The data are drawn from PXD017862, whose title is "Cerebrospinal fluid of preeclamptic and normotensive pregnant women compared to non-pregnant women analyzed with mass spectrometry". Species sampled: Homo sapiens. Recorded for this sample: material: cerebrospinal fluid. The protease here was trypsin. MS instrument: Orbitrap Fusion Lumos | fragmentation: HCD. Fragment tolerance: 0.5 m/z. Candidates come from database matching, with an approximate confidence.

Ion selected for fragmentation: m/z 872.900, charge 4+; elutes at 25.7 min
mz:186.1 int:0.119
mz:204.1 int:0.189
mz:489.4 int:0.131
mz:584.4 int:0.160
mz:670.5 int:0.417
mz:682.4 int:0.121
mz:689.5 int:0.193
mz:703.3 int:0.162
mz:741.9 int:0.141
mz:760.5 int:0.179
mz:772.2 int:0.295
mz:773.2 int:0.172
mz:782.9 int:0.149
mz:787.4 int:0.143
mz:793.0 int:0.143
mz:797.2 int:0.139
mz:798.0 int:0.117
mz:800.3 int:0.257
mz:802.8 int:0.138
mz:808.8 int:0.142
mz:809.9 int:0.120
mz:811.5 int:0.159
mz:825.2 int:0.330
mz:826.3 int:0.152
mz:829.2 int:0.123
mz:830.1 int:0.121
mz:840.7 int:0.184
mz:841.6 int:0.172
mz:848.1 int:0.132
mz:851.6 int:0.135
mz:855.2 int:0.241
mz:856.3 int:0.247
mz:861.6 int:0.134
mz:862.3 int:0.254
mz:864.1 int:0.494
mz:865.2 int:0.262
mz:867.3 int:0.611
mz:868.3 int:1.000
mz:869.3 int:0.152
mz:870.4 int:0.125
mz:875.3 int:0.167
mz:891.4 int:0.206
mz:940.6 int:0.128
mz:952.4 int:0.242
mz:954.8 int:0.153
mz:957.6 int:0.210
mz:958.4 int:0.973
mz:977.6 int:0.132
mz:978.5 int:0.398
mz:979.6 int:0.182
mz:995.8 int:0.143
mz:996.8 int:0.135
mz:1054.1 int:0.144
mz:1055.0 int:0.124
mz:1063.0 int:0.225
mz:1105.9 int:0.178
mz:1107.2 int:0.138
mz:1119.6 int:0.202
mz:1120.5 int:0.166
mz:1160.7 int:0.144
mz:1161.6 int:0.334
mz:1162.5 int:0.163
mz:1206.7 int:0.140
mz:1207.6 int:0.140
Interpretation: SSQGGSLPSEEKGHPQEESEESNVSMASLGEKR with an M+1 precursor
P(correct): 0.45
Competing matches: SSQ(deam)GGSLPSEEKGHPQEESEESNVSMASLGEKR (confidence 0.15); SSQGGSLPSEEKGHPQ(deam)EESEESNVSMASLGEKR (confidence 0.10); SSQGGSLPSEEKGHPQEESEESN(deam)VSMASLGEKR (confidence 0.05); other (confidence 0.25)
Observed mass: 3487.571 Da (M+1 peak)
Fragment matches, assuming the first: 978.5 is y9; 891.4 is y8; 689.5 is y6; 979.6 is y9 M+1; 760.5 is y7; 703.3 is y19³⁺; 584.4 is y5-H2O; 1054.1 is y19²⁺; 995.8 is y27³⁺; 489.4 is y4